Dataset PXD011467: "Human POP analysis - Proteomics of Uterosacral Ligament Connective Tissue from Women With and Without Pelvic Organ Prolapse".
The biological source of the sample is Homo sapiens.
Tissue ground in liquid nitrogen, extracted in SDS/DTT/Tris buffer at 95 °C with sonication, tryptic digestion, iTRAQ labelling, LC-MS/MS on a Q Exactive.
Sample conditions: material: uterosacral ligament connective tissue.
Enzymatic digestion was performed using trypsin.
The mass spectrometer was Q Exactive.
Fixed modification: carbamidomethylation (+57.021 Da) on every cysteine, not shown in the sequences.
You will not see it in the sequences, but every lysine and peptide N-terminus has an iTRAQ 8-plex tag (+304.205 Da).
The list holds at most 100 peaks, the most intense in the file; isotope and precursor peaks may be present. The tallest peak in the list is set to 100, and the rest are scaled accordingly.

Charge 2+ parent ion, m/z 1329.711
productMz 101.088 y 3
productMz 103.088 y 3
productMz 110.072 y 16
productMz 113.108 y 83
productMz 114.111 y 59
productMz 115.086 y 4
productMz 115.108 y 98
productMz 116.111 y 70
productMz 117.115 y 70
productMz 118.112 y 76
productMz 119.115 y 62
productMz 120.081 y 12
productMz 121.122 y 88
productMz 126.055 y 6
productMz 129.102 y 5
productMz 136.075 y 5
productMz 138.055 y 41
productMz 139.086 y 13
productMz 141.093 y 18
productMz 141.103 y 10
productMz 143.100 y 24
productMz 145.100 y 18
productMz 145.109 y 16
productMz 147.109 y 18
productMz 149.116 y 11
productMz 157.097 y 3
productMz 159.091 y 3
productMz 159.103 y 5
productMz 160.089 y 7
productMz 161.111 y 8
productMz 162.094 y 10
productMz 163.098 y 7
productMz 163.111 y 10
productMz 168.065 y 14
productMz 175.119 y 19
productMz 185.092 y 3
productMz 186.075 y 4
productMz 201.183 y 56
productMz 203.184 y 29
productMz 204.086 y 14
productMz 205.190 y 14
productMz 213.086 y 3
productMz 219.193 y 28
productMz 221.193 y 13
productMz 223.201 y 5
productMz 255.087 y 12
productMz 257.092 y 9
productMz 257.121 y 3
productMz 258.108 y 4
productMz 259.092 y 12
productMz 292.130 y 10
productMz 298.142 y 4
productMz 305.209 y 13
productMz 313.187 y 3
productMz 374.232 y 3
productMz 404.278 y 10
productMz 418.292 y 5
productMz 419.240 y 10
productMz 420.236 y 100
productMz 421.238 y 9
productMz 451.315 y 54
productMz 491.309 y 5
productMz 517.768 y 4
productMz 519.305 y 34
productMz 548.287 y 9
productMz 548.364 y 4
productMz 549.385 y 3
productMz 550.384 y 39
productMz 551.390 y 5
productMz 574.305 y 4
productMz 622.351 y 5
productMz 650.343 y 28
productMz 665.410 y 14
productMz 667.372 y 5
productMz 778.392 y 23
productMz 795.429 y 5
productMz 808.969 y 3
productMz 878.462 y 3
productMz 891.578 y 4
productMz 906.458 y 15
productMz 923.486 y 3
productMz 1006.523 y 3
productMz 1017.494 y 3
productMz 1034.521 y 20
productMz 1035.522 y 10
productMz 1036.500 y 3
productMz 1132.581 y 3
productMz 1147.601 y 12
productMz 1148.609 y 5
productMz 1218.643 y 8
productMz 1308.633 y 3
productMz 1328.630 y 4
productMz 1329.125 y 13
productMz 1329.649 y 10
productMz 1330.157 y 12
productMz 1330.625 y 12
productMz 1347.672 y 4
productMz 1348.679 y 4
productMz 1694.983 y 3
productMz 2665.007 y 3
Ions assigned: 451.315 y1 +K, 550.384 y2 +V, 665.410 y3 +D, 891.578 y5 +LL, 420.236 b1 +D, 519.305 b2 +V, 650.343 b3 +M, 778.392 b4 +Q, 906.458 b5 +Q, 1034.521 b6 +Q, 1147.601 b7 +L, 1218.643 b8 +A, 1347.672 b9 +E, 1017.494 b6-NH3, 491.309 a2, 622.351 a3, 878.462 a5, 1006.523 a6, 313.187 int(QLA), 136.075 imm Y, 305.209 cleaved tag, 113.108 reporter, 114.111 reporter, 115.108 reporter, 116.111 reporter, 117.115 reporter, 118.112 reporter, 119.115 reporter, 121.122 reporter, 421.238 b1 isotope, 551.390 y2 isotope, 1035.522 b6 isotope, 1148.609 b7 isotope, 1348.679 b9 isotope
Sequence: DVMQQQLAEYQELLDVK 99%
Formula: C103[13C]14H192N28[15N]2O37S; Theoretical neutral mass: 2657.4196 Da; Matched intensity: 61%; From protein: Lamin-B2 (LMNB2, Q03252); Position in protein: 365-381; Protein's organism: Homo sapiens